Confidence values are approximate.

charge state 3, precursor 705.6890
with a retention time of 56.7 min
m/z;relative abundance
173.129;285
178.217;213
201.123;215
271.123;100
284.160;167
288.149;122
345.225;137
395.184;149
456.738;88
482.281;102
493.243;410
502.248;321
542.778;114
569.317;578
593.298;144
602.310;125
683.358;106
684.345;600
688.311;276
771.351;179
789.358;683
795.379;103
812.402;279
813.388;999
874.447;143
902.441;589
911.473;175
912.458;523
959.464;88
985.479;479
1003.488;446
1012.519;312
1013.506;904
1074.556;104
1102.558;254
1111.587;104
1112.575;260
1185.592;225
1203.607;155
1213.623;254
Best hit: MRPSTDTITVTVEN[+0.9840]SHGLR, firm, 99%
PTMs: deamidation on N14
Molecular formula: C87H147N27O32S
Calculated mass: 2114.0426 Da
Explained intensity: 86%
Backbone bonds with an ion: 12 of 18
Observed mass: 2114.045 Da
Order not shown by the fragments: M1-R2, P3-D6, G17-R19
Interpreted peaks: [(173.129, "TV-28 internal"), (201.123, "TV internal"), (271.123, "b2-17"), (288.149, "b2"), (345.225, "y3"), (395.184, "b7^2"), (482.281, "y4"), (493.243, "b9-18^2"), (502.248, "b9^2"), (542.778, "b10-18^2"), (569.317, "y5"), (593.298, "b11-18^2"), (602.310, "b11^2"), (684.345, "y6"), (688.311, "b6"), (771.351, "b7-18"), (789.358, "b7"), (795.379, "y7-18"), (813.388, "y7"), (874.447, "a8"), (902.441, "b8"), (912.458, "y8"), (985.479, "b9-18"), (1003.488, "b9"), (1013.506, "y9"), (1102.558, "b10"), (1112.575, "y10"), (1185.592, "b11-18"), (1203.607, "b11"), (1213.623, "y11")]

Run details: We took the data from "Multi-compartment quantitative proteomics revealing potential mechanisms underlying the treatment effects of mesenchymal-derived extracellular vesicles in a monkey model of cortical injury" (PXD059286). Sample: Macaca mulatta. Recorded for this sample: material: depleted plasma; health: cortical injury of primary motor cortex; time: 14 days after injury (before second infusion). The digest was prepared with trypsin. Instrument and fragmentation method: Orbitrap Fusion Lumos, HCD.